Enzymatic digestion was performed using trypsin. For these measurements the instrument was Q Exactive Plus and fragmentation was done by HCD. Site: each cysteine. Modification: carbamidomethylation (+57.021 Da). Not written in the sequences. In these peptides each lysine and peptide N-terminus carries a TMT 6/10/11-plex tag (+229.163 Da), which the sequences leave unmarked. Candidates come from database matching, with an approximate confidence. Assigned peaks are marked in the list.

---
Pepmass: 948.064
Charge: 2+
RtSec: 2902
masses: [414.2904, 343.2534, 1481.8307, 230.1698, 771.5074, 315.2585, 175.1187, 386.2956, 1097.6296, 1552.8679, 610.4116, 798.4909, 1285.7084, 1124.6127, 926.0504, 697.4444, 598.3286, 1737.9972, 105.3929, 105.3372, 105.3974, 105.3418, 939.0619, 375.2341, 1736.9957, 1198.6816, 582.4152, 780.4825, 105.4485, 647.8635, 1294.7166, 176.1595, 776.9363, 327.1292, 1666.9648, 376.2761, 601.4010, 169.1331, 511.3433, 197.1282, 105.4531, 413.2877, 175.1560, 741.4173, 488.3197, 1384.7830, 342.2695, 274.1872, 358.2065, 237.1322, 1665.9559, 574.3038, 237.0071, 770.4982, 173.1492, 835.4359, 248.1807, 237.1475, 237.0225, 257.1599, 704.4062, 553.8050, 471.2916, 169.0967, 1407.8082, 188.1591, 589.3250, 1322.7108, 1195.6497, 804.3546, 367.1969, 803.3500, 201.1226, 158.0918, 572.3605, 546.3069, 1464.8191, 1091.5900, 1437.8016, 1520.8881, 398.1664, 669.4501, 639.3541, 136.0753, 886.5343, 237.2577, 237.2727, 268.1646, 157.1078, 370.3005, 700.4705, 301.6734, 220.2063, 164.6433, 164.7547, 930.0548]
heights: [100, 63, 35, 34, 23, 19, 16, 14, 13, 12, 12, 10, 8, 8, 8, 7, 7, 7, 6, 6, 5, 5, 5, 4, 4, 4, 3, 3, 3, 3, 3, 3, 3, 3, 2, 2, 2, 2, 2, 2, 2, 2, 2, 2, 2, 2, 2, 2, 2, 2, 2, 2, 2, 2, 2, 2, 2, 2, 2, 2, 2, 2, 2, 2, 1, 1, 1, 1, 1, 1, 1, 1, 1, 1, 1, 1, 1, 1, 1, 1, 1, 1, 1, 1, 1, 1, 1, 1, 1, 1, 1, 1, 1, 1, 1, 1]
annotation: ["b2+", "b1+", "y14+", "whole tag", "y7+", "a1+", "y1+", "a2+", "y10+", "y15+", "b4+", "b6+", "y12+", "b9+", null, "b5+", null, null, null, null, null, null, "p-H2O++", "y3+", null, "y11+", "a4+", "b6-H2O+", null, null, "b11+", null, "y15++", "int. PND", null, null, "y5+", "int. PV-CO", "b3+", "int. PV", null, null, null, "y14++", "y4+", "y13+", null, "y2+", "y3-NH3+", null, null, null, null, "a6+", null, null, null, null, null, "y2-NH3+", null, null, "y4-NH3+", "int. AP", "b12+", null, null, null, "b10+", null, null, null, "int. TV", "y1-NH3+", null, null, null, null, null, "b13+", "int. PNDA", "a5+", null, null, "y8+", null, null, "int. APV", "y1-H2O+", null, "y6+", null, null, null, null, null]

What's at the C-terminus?
The residue is arginine (R).

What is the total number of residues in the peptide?
Length: 16 residues.

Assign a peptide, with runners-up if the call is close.
- LAPVSTPNDAVLLTVR - 99%